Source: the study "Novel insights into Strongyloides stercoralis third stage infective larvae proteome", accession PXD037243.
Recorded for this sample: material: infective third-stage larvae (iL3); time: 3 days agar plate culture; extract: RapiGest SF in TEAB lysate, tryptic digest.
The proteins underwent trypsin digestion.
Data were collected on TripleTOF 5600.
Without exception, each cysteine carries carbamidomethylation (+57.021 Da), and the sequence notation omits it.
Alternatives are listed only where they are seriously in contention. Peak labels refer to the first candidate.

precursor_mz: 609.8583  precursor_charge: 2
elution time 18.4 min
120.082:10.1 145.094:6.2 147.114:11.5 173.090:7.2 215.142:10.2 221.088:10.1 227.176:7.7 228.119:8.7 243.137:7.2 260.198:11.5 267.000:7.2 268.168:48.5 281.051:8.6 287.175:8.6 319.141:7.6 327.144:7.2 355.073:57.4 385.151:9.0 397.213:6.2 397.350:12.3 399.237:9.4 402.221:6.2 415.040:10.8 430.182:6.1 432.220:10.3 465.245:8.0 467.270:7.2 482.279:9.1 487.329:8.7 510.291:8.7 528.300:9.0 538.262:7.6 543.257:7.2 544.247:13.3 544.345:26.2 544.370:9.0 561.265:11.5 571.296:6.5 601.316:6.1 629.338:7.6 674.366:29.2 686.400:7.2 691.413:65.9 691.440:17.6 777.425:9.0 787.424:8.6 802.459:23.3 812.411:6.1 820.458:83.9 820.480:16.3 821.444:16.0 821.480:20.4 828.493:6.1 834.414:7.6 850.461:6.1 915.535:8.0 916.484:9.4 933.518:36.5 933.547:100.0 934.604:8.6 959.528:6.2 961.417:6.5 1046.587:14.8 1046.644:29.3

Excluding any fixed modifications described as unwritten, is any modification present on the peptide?
None.

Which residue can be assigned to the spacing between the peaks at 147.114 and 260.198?
With a residue mass of 113.084, leucine or isoleucine (L/I) matches the gap of 113.084.

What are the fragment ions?
y1 +K at 147.114, y2 +L at 260.198, y4 +NI at 487.329, y5 +G at 544.345, y6 +F at 691.413, y7 +E at 820.458, y8 +L at 933.547, y8++ at 467.270, y9 +L at 1046.644, b2 +AT at 173.090, b5 +LLE at 528.300, b9 at 959.528, y7-H2O at 802.459, y7-NH3++ at 402.221, y8-H2O at 915.535, b3-H2O at 268.168, b5-H2O at 510.291, TL internal at 215.142, LL internal at 227.176, LE internal at 243.137, FGN internal at 319.141, immonium F at 120.082

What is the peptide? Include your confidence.
ATLLEFGNILK
Certainty: very strong
Other candidates: none found